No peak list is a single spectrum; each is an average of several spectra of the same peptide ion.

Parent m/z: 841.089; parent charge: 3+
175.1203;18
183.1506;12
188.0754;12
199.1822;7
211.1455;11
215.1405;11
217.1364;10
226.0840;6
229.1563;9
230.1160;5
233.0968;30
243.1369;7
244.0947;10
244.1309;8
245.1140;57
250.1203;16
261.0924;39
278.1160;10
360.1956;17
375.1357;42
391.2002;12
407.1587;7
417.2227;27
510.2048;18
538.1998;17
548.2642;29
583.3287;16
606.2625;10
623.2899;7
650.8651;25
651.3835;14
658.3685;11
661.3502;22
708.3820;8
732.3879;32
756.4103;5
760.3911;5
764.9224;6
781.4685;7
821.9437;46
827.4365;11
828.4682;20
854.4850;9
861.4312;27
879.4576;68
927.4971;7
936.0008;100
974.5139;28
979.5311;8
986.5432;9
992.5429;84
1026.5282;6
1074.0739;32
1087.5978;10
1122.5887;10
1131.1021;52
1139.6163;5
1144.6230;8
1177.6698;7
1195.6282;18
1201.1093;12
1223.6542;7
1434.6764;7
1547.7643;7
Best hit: MENYLIDNLDRGILEALMGNAR
ID confidence: confident
Not ruled out: none
PTMs: none; Chemical formula: C107H177N31O35S2; Calculated mass: 2520.2465 Da; Bonds covered: 19 of 21; Source protein: Regulatory protein AsnC (asnC, P0ACI6); Residues: 1-22; Taxon: Escherichia coli
Marked peaks: 175.1203 y1+ | 417.2227 y4+ | 548.2642 y5+ | 661.3502 y6+ | 732.3879 y7+ | 861.4312 y8+ | 974.5139 y9+ | 1087.5978 y10+ | 1144.6230 y11+ | 650.8651 y12++ | 708.3820 y13++ | 764.9224 y14++ | 821.9437 y15++ | 879.4576 y16++ | 936.0008 y17++ | 992.5429 y18++ | 1074.0739 y19++ | 1131.1021 y20++ | 1195.6282 y21++ | 261.0924 b2+ | 375.1357 b3+ | 538.1998 b4+ | 1434.6764 b12+ | 1547.7643 b13+ | 756.4103 y14-NH3++ | 1122.5887 y20-NH3++ | 233.0968 a2+ | 510.2048 a4+ | 215.1405 LE-CO internal | 226.0840 EN-H2O internal | 243.1369 LE internal | 244.0947 EN internal | 250.1203 NY-CO internal | 278.1160 NY internal | 391.2002 NYL internal | 407.1587 ENY internal

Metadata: organism=Escherichia coli. Fragmentation by HCD.